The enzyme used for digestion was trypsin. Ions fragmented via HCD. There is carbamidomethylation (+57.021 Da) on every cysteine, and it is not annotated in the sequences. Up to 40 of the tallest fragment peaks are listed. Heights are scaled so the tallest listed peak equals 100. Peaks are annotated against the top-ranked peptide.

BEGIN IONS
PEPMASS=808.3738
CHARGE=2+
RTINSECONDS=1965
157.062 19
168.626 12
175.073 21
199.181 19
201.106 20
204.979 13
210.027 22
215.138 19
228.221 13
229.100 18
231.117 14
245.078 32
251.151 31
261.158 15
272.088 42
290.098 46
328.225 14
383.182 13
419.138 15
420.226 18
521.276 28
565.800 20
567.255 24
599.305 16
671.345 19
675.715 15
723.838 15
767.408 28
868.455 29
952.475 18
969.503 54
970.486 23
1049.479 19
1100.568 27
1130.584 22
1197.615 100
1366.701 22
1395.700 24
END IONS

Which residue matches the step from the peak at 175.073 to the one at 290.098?
The match is aspartate (D): gap 115.025, residue mass 115.027.

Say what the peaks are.
420.226,y3+
521.276,y4+
767.408,y6+
868.455,y7+
969.503,y8+
1100.568,y9+
1197.615,y10+
599.305,y10++
175.073,b2+
290.098,b3+
419.138,b4+
952.475,y8-NH3+
157.062,b2-H2O+
272.088,b3-H2O+
201.106,int(PM-CO)
229.100,int(PM)
245.078,int(DE)

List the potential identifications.
- SSDEPMTTFVTCLK - 99%

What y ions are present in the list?
y3, y4, y6, y7, y8, y9 and y10.

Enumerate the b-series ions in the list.
b2, b3 and b4.